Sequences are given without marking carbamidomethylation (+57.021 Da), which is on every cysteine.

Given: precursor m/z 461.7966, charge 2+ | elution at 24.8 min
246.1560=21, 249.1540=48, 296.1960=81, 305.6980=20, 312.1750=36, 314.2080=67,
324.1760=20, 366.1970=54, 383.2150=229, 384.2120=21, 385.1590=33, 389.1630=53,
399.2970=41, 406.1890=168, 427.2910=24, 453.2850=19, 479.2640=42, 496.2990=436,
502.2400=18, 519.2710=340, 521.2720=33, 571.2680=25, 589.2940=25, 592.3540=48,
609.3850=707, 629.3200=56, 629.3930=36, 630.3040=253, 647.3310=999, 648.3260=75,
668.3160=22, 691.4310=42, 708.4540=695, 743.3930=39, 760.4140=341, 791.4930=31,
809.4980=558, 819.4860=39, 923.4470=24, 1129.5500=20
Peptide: ITVLIAHR (prob. 99%)
Chemical formula: C42H75N13O10 | Precursor mass error: +2.9 ppm | Share of listed intensity explained: 52% | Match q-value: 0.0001
Annotated peaks:
mz,ion
296.1960,b3-H2O
312.1750,y2
314.2080,b3
383.2150,y3
399.2970,a4
427.2910,b4
453.2850,p-NH3^2+
496.2990,y4
592.3540,y5-NH3
609.3850,y5
691.4310,y6-NH3
708.4540,y6
791.4930,y7-H2O
809.4980,y7
Likely also present: YLQLCAR (2+), giving y2 246.1560, y3 406.1890, y4 519.2710, y5 647.3310, y6 760.4140

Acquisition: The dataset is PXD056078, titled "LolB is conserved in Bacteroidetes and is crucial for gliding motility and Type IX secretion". The sample analysed here came from Flavobacterium johnsoniae. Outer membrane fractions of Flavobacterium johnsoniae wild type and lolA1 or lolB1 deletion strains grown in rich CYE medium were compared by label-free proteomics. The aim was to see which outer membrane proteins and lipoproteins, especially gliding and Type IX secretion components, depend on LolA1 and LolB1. Enzymatic digestion was performed using trypsin. Measurements were performed with timsTOF Pro as the instrument.